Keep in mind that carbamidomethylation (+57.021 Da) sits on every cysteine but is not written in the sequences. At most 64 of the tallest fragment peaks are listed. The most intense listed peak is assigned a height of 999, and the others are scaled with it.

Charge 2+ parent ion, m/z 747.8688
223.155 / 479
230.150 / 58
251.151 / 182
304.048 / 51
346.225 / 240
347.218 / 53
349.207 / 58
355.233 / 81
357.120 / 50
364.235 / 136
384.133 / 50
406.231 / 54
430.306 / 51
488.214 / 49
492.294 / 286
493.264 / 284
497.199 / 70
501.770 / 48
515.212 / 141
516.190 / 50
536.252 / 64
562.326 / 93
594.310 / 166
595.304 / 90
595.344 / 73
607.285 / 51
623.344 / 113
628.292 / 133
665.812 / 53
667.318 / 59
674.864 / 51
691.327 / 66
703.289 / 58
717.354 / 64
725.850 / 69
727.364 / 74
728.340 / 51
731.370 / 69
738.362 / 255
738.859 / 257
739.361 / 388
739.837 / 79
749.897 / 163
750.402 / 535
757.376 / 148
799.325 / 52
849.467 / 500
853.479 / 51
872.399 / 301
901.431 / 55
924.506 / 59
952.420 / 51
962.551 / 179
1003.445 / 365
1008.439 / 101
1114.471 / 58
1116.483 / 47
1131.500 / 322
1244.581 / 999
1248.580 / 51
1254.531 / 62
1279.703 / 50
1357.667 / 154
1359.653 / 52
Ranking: no confident match
Neutral mass: 1493.723 Da

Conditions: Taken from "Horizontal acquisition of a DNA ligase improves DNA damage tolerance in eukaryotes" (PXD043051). Organism of origin: Adineta vaga. Recorded for this sample: material: whole animal soluble protein extract. For digestion, trypsin was used. The measurements were made on timsTOF Pro.